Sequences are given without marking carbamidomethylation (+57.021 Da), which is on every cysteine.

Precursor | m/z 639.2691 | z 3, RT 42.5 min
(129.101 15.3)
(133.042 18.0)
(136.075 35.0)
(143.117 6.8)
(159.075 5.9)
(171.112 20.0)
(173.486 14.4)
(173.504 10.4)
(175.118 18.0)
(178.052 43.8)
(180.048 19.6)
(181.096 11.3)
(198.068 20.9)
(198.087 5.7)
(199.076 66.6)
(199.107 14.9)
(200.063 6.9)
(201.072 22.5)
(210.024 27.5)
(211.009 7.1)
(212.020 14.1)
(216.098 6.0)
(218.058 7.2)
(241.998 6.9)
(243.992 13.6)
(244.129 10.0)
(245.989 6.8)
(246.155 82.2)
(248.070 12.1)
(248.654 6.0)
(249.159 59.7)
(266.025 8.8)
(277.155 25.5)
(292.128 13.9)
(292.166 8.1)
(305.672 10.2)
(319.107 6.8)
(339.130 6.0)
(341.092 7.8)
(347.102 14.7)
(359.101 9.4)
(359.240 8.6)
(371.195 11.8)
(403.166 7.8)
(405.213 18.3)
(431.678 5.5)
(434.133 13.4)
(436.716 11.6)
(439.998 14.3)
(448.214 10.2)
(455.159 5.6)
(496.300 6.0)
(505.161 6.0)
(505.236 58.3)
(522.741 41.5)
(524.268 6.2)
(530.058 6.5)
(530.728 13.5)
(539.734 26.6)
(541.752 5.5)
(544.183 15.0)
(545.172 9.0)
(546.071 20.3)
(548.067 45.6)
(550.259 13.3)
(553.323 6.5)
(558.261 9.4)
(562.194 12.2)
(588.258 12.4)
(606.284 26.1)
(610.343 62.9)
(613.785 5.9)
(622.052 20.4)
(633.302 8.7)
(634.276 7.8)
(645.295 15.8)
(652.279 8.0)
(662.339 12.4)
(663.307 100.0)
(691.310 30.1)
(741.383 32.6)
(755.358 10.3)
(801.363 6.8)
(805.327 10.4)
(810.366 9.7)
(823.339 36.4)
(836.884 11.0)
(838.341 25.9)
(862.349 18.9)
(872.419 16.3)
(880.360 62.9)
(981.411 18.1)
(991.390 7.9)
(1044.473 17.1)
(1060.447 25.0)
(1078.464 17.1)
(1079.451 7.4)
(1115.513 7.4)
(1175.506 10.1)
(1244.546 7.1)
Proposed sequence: LYQSCADPTGCGTGSDAR [0.99]
PTMs: only the fixed ones; Theoretical neutral mass: 1914.7836 Da; Error: +1.0 ppm; Matched intensity: 48%; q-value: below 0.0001; Protein: Dipeptidyl peptidase 2 (Dpp7, Q9ET22); Protein positions: 338-355; Protein's organism: Mus musculus; Measured neutral mass: 1914.785 Da; Order taken from the database: L1-Y2, S4-C5, A6-D7
Assigned peaks:
133.042	Imm-C(cam)
136.075	Imm-Y
159.075	internal TG
171.112	internal PT-CO
175.118	y1
181.096	y3^2
199.107	internal PT
216.098	y4-NH3^2
218.058	internal GC
246.155	y2
248.070	internal SC
249.159	a2
277.155	b2
292.128	internal YQ
319.107	internal SCA
347.102	internal CAD
403.166	y8-H2O^2
405.213	b3
431.678	y9-H2O^2
434.133	internal SCAD
448.214	y4
505.236	y5
530.728	y11-H2O^2
539.734	y11^2
606.284	y6
645.295	y7-H2O
652.279	b5
663.307	y7
805.327	y8-H2O
823.339	y8
838.341	b7
862.349	y9-H2O
880.360	y9
981.411	y10
1060.447	y11-H2O
1078.464	y11
Another precursor seems to contribute: SGVYKHEAGDMMGGHAIR, charge 3, m/z 639.30; its peaks: b3 244.129, y3 359.240, y4 496.300, y5 553.323, y6 610.343, y7 741.383, y8 872.419, b10 1044.473, y11 1115.513, y12 1244.546

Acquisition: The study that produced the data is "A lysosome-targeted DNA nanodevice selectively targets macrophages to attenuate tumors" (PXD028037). The sample was obtained from Mus musculus. The protease here was trypsin. How were the spectra acquired? On Orbitrap Fusion Lumos, using HCD.